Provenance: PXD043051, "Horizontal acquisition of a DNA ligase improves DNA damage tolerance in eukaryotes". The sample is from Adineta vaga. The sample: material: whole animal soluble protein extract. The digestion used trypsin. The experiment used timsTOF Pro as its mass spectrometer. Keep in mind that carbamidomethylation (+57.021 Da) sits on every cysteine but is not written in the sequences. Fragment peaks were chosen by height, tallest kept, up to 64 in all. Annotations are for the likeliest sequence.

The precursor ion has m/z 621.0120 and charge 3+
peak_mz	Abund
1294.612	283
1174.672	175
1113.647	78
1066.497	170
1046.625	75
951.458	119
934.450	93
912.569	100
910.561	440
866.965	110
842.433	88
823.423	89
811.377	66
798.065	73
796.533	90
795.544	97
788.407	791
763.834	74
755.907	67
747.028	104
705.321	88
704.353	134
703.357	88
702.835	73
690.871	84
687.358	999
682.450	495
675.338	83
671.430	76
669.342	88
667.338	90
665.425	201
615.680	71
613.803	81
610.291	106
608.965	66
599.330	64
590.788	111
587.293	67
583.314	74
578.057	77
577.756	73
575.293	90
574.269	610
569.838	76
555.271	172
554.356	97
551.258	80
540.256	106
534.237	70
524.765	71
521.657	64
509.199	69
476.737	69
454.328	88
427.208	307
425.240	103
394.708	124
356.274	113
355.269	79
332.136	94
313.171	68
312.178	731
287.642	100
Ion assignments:
y2 +HR 312.178
y3 +D 427.208
y4 +F 574.269
y4(2+) 287.642
y5 +L 687.358
y6 +T 788.407
y6(2+) 394.708
y7 +Y 951.458
y8 +D 1066.497
y10 +DI 1294.612
y11(2+) +L 704.353
y14(2+) +LLV 866.965
b3 +KLL 355.269
b6 +VLD 682.450
b7 +I 795.544
b8 +D 910.561
b10 +YT 1174.672
y5-18 669.342
y7-17 934.450
b6-17 665.425
Call: KLLVLDIDYTLFDHR (confidence 0.99)
Elemental formula: C87H137N21O24
Error: -0.2 ppm
Bonds covered: 12 of 14
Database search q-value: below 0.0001
Residues whose order the peaks leave open: H14-R15